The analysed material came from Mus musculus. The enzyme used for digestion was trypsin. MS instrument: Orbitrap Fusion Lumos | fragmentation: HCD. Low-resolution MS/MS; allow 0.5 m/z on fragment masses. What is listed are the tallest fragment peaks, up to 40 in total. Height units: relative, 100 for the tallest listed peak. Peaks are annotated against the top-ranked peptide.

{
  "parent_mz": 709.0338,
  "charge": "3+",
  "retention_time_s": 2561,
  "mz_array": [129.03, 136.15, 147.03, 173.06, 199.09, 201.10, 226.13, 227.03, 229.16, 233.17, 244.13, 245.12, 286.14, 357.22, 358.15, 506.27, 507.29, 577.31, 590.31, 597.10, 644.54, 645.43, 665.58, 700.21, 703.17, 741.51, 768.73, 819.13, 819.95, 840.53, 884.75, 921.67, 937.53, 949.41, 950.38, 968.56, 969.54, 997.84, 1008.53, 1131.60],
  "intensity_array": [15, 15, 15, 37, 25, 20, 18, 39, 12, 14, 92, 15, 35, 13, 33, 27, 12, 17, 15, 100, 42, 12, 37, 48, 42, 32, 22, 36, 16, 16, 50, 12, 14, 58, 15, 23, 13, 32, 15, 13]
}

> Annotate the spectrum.
147.03: y1 +K
244.13: y2 +P
357.22: y3 +L
597.10: y10^2
768.73: y13^2 +MPD
819.13: y14^2 +T
949.41: y16^2 +EM
997.84: y17^2 +P
665.58: y17^3
229.16: b2 +MP
358.15: b3 +E
590.31: b5 +MT
129.03: y1-H2O
226.13: y2-H2O
201.10: a2
884.75: y15^2 or b15^2

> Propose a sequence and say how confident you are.
MPEMTMPDIRLPEVQLPK
Certainty: confident, 99%

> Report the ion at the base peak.
The peak at m/z 597.10 is assigned to y10^2, which represents the last 10 residues (IRLPEVQLPK), charge 2+.

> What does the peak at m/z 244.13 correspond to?
That's y2 at m/z 244.13, in other words the last 2 residues (PK), charge 1+.

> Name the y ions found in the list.
y1, y2, y3, y10, y13, y14, y16 and y17.